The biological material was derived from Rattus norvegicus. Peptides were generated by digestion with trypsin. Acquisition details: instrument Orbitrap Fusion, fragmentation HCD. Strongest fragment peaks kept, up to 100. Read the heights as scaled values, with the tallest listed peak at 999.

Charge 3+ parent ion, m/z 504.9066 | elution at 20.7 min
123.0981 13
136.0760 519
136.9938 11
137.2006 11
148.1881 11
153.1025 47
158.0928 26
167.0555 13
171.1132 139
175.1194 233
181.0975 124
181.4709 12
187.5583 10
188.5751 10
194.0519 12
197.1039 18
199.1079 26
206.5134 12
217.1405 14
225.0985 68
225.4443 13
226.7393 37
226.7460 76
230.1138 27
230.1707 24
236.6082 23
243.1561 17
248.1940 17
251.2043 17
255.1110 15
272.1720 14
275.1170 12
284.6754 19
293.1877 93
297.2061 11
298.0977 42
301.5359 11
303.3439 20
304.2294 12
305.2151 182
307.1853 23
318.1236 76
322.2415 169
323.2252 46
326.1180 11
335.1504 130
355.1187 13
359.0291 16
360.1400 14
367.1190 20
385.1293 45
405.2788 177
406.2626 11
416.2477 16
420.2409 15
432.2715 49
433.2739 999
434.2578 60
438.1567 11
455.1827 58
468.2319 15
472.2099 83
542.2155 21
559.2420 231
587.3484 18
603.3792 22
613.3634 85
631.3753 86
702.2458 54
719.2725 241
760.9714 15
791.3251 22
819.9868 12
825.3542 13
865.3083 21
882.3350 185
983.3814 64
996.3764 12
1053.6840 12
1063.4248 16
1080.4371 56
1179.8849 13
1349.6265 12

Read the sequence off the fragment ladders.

A precursor at m/z 504.9066 with charge 3+ means a neutral mass of 1511.698 Da.

y ions in order from the C-terminus, measured from water plus a proton (19.018):
y1 175.1194: +156.1016 = R
y2 335.1504: +160.0310 = C(+57.02)
y3 472.2099: +137.0595 = H
y4 559.2420: +87.0321 = S
y5 719.2725: +160.0305 = C(+57.02)
y6 882.3350: +163.0625 = Y
y7 983.3814: +101.0464 = T
y8 1080.4371: +97.0557 = P
Delta (MH+ - last y): 432.27 = Q with the terminal +304.21

b ladder from the N-terminus, baseline proton = 1.007:
b1 433.2739: +432.2666 = Q with the terminal +304.21
b3 631.3753: +198.1014 = tentatively P + T, order unknown

Peptide: [+304.2071]-QPTYC[+57.0215]SHC[+57.0215]R | calculated mass: 1511.693 Da.

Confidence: secure, 99%
Assigned peaks: [(175.12, "y(1)"), (335.15, "y(2)"), (472.21, "y(3)"), (236.61, "y(3)++"), (559.24, "y(4)"), (719.27, "y(5)"), (360.14, "y(5)++"), (882.34, "y(6)"), (983.38, "y(7)"), (1080.44, "y(8)"), (433.27, "b(1)"), (631.38, "b(3)"), (158.09, "y(1)-NH3"), (318.12, "y(2)-NH3"), (455.18, "y(3)-NH3"), (542.22, "y(4)-NH3"), (702.25, "y(5)-NH3"), (865.31, "y(6)-NH3"), (613.36, "b(3)-H2O"), (405.28, "a(1)"), (603.38, "a(3)"), (171.11, "int(PT-CO)"), (181.10, "int(PT-H2O)"), (197.10, "int(SH-CO)"), (199.11, "int(PT)"), (225.10, "int(SH)"), (298.10, "int(HC[+57.0215])"), (367.12, "int(C[+57.0215]SH-H2O)"), (385.13, "int(C[+57.0215]SH)"), (136.08, "imm Y"), (305.22, "cleaved tag")]